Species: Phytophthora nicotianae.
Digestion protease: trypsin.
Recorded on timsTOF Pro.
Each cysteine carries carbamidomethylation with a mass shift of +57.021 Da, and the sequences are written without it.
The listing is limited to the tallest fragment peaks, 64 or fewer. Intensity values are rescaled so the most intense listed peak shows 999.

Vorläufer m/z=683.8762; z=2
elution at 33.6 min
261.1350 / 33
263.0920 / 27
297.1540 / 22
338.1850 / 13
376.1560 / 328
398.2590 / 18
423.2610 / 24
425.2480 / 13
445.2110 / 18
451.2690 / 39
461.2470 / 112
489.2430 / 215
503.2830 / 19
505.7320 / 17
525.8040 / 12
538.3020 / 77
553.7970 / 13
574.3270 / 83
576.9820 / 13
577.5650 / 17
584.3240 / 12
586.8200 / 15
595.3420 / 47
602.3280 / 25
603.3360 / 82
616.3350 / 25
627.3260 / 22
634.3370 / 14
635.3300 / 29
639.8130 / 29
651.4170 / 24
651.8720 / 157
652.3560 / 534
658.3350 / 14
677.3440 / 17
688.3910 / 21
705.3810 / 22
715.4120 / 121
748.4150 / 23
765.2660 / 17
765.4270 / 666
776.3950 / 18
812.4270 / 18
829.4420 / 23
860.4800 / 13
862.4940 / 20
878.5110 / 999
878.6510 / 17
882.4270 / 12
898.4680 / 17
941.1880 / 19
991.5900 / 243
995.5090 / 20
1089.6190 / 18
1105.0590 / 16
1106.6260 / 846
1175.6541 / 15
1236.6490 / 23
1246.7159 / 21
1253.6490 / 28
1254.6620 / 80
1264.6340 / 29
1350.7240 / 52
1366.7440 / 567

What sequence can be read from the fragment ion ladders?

Neutral precursor mass: 1365.738 Da, from m/z 683.8762 at charge 2+.

We read the y series from the C-terminus, starting from water plus a proton (19.018):
y2 338.1850: +319.1672 = perhaps R + Y (order unknown)
y3 451.2690: +113.0840 = L/I
y4 538.3020: +87.0330 = S
y5 652.3560: +114.0540 = N
y6 765.4270: +113.0710 = L/I
y7 878.5110: +113.0840 = L/I
y8 991.5900: +113.0790 = L/I
y9 1106.6260: +115.0360 = D
y10 1253.6490: +147.0230 = M(+15.99)
Remainder from the last y ion to MH+: 113.10 = L/I

b ions in order from the N-terminus, measured from a proton (1.007):
b? 376.1560: +375.1487 = a stretch that the mass alone does not identify
b? 489.2430: +113.0870 = L/I
b? 602.3280: +113.0850 = L/I
b? 715.4120: +113.0840 = L/I
b? 829.4420: +114.0300 = N

So far the sequence reads LM[+15.9949]DLLLNSL{319.1672}, with masses in place of the unread parts. L is written for L/I.

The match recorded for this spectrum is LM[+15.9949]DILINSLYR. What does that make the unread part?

319.1672 = YR (calculated 319.164)
Total: 1365.733 Da calculated, 1365.738 Da from the precursor.

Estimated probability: 0.99
Ion assignments:
m/z 338.1850: y2
m/z 451.2690: y3
m/z 538.3020: y4
m/z 652.3560: y5
m/z 765.4270: y6
m/z 878.5110: y7
m/z 991.5900: y8
m/z 1106.6260: y9
m/z 1253.6490: y10
m/z 627.3260: y10^2
m/z 376.1560: b3
m/z 489.2430: b4
m/z 602.3280: b5
m/z 715.4120: b6
m/z 829.4420: b7
m/z 634.3370: y5-H2O
m/z 635.3300: y5-NH3
m/z 748.4150: y6-NH3
m/z 1089.6190: y9-NH3
m/z 1236.6490: y10-NH3
m/z 584.3240: b5-H2O
m/z 812.4270: b7-NH3
m/z 898.4680: b8-H2O
m/z 461.2470: a4
m/z 574.3270: a5
m/z 1366.7440: p